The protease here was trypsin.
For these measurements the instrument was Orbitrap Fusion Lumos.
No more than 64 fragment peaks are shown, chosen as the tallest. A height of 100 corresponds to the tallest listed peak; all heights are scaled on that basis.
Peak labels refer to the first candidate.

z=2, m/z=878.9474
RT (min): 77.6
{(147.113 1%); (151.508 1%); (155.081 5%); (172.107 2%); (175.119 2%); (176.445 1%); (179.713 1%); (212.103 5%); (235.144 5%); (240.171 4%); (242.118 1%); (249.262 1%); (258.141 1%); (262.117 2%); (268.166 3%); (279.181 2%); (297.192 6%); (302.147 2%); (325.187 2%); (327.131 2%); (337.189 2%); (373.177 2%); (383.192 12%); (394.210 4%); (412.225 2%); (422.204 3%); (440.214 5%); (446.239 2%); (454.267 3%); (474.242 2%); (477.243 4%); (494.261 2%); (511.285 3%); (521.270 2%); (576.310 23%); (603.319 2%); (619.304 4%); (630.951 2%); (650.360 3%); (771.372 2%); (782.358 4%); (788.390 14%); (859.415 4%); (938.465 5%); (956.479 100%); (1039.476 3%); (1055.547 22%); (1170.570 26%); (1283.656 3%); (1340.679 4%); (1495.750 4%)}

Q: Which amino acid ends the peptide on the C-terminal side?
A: R, that is, arginine.

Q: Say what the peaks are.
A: y1+ = 175.119 | y5+ = 477.243 | y6+ = 576.310 | y8+ = 788.390 | y10+ = 956.479 | y11+ = 1055.547 | y12+ = 1170.570 | y13+ = 1283.656 | y14+ = 1340.679 | y10-H2O+ = 938.465 | b3-H2O+ = 302.147 | a2+ = 235.144 | int. GP = 155.081 | int. GPG = 212.103 | int. PGI = 268.166 | int. GPGI = 325.187 | int. PGID = 383.192

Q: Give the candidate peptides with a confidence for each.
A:
1. YVGPGIDVPAPDVGTSGR - 99%

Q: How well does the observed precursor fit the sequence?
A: The calculated m/z is 878.9469, so the error is +0.6 ppm.